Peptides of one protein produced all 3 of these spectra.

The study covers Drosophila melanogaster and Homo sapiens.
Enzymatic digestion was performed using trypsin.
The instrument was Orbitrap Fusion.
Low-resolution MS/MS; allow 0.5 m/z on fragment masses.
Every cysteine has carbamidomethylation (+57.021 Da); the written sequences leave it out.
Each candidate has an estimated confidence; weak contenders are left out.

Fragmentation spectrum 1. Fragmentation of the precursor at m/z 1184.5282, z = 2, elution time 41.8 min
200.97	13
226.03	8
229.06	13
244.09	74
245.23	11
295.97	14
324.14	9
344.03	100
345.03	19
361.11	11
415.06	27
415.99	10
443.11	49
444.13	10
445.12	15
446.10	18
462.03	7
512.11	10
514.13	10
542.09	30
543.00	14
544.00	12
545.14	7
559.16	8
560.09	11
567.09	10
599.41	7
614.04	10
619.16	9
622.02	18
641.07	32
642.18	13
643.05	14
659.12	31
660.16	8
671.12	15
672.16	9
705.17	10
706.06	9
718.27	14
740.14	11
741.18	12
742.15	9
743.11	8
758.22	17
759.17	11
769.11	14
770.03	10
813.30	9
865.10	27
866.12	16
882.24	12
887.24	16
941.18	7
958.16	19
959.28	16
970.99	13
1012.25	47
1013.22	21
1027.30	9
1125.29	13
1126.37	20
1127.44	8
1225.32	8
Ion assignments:
- 226.03: y2-H2O
- 244.09: y2
- 295.97: b3-H2O
- 445.12: b4
- 446.10: y4
- 542.09: b5-H2O
- 543.00: b5-H2O isotope
- 545.14: y5
- 560.09: b5
- 641.07: b6-H2O
- 642.18: b6-H2O isotope
- 659.12: b6
- 660.16: b6 isotope
- 705.17: y6
- 740.14: b7-H2O
- 741.18: y13++ or b7-NH3
- 758.22: b7
- 865.10: y7
- 866.12: y7 isotope
- 887.24: b8
- 941.18: b9-NH3
- 958.16: b9
- 1012.25: y8
- 1013.22: y8 isotope
- 1125.29: y9
- 1126.37: b11-H2O
- 1127.44: b11-H2O isotope
- 1225.32: b12-H2O
Candidates, best first:
1. DTPMDVVEAADVIFCCVSDPK, probability 99%

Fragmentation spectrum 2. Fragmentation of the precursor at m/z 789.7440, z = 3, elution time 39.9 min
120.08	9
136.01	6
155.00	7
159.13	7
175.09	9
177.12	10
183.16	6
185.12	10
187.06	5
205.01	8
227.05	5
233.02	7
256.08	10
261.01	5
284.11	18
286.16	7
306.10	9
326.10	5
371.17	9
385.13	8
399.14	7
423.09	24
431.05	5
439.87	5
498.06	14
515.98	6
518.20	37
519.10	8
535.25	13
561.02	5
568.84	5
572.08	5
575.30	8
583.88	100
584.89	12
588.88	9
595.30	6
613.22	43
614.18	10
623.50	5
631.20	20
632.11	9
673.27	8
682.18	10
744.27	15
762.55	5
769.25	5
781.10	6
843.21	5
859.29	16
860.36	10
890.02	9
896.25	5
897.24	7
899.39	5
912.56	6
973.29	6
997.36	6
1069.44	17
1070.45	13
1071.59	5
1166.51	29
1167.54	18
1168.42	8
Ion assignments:
- 120.08: immonium F
- 175.09: y1
- 205.01: b2
- 306.10: b3
- 385.13: b4-H2O
- 431.05: y3
- 518.20: y4
- 519.10: y4 isotope
- 583.88: y10++
- 613.22: y5-H2O
- 631.20: y5
- 632.11: y5 isotope
- 744.27: y6
- 859.29: y7
- 860.36: y7 isotope
- 890.02: y16++
- 1069.44: y9
- 1070.45: y9 isotope
- 1166.51: y10
- 1167.54: y10 isotope
Candidates, best first:
1. GFTPWPGMIVDPPLDLLSQQR, probability 99%

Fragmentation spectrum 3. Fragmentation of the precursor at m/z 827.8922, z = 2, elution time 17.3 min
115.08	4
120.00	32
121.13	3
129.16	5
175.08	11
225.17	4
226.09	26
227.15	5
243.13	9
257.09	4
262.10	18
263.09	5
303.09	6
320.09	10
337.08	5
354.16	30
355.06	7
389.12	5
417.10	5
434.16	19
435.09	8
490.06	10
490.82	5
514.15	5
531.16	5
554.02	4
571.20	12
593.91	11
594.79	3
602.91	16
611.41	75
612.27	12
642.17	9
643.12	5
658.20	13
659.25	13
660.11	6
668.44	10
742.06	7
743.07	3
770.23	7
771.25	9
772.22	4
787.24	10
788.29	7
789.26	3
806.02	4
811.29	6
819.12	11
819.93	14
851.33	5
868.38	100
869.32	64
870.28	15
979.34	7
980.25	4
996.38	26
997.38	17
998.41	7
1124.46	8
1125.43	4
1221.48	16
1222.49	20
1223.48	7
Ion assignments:
- 120.00: immonium F
- 175.08: y1
- 303.09: y2
- 320.09: b3
- 434.16: y3 or b4
- 514.15: b5-NH3
- 531.16: b5
- 571.20: y4
- 611.41: y10++ or b11++
- 642.17: b6-NH3
- 643.12: b6-NH3 isotope
- 658.20: y5
- 659.25: b6
- 660.11: b6 isotope
- 668.44: y11++
- 770.23: b7-NH3
- 771.25: y6
- 772.22: y6 isotope
- 787.24: b7
- 819.12: p-H2O++
- 851.33: y7-NH3
- 868.38: y7
- 869.32: y7 isotope
- 996.38: y8
- 1124.46: y9
- 1125.43: y9 isotope
- 1221.48: b11 or y10
Candidates, best first:
1. GDFNPQQPLSHMQR, probability 99%

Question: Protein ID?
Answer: Cytokine-like nuclear factor N-PAC (Ndf, Q8T079, Drosophila melanogaster).

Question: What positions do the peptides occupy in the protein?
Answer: GFTPWPGMIVDPPLDLLSQQR (32-52), DTPMDVVEAADVIFCCVSDPK (363-383), GDFNPQQPLSHMQR (541-554).

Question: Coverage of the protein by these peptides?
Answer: That is 56 of 602 residues, so 9%.